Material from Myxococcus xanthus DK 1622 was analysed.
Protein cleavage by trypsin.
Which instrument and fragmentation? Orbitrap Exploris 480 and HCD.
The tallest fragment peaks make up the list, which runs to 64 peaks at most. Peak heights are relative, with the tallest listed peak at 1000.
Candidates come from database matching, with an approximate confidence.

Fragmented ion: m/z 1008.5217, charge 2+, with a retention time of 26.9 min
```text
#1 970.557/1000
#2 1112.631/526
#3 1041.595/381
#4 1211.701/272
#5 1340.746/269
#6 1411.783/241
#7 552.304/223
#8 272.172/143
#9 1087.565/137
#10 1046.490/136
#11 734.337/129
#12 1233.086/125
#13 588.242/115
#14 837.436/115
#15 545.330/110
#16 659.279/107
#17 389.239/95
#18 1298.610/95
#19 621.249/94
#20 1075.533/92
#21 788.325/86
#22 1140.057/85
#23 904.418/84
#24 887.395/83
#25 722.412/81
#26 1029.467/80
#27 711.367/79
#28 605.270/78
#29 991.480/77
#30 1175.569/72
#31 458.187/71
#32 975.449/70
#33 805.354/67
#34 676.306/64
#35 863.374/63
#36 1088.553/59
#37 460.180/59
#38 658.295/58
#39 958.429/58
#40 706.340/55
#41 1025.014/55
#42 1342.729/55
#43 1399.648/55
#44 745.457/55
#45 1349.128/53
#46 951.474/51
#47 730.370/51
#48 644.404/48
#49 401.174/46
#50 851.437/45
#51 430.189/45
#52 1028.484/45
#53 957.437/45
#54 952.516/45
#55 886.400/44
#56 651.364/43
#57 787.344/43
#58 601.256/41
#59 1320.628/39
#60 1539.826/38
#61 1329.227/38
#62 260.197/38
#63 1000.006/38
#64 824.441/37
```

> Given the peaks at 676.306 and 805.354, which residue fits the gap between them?
The residue matching the gap of 129.048 is glutamate (E), residue mass 129.043.

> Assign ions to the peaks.
y2 +LK: 260.197
y5 +GEV: 545.330
y6 +V: 644.404
y10: 970.557
y11 +A: 1041.595
y12 +A: 1112.631
y13 +V: 1211.701
y14 +E: 1340.746
y15 +A: 1411.783
b6: 605.270
b7 +A: 676.306
b8 +E: 805.354
b9 +V: 904.418
b10 +A: 975.449
b11 +A: 1046.490
b5-NH3: 460.180
b6-NH3: 588.242
b7-H2O: 658.295
b7-NH3: 659.279
b8-H2O: 787.344
b8-NH3: 788.325
b9-H2O: 886.400
b9-NH3: 887.395
b10-H2O: 957.437
b10-NH3: 958.429
b11-H2O: 1028.484
b11-NH3: 1029.467
precursor-NH3++: 1000.006

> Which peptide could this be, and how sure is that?
GFTGNQAEVAAPGATVGEVLK
Chance of being right: 99%
Lower-ranked matches: none

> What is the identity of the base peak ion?
m/z 970.557, ion y10, the last 10 residues (PGATVGEVLK), charge 1+.

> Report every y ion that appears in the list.
y2, y5, y6, y10, y11, y12, y13, y14 and y15.

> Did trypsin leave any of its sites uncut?
Zero.

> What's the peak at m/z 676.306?
m/z 676.306 is b7: the first 7 residues (GFTGNQA), charge 1+.